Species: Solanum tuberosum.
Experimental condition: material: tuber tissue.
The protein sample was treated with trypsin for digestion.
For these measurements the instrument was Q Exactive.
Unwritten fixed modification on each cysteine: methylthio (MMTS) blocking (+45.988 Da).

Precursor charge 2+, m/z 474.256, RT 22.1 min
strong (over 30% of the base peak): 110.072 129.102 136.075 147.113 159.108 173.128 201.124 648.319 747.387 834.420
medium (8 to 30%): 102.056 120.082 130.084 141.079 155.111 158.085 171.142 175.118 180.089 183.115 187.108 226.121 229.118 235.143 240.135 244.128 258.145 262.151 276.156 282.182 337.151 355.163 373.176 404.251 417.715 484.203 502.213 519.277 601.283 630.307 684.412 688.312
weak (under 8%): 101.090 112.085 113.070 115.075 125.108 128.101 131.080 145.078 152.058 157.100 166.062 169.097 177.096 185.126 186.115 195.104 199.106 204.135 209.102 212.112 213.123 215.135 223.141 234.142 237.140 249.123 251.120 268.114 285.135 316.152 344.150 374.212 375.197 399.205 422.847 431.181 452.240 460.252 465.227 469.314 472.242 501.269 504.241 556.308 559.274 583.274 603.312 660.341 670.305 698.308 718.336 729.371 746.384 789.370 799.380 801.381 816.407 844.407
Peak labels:
- 102.056: Imm-E
- 129.102: y1-H2O
- 130.084: y1-NH3
- 147.113: y1
- 173.128: a2
- 183.115: b2-H2O
- 201.124: b2
- 258.145: y2-H2O
- 276.156: y2
- 282.182: b3-H2O
- 316.152: y5-NH3 2+
- 404.251: y3
- 417.715: y7 2+
- 472.242: internal-VEDK
- 501.269: y4-H2O
- 502.213: internal-EDKE
- 519.277: y4
- 630.307: y5-H2O
- 648.319: y5
- 729.371: y6-H2O
- 747.387: y6
- 816.407: y7-H2O
- 834.420: y7
Match: LSVEDKEK
Conf.: near certain
Chemical formula: C40H70N10O16
Backbone bonds with an ion: 7 of 7